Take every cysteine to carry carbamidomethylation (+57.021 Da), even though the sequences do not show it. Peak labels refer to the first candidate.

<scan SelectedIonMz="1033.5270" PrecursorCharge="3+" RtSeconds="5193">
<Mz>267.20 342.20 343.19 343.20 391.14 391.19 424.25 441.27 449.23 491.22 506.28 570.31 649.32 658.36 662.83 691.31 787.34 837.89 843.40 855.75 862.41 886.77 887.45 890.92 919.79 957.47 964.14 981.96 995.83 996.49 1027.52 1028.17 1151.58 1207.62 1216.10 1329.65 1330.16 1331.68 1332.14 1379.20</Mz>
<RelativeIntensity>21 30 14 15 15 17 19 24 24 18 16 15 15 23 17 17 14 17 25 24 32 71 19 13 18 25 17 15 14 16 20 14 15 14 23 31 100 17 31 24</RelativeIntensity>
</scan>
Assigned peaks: 862.41 y6 | 658.36 y10++ | 1329.65 y21++ | 1379.20 y22++ | 342.20 b3 | 441.27 b4 | 1027.52 prec-H2O+++
Proposed sequence: LVEVPMELCHFVSLEILNLYHNCIR, toss-up

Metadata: This one is from Homo sapiens. Protein digestion was performed with trypsin. Instrument of acquisition: autoflex.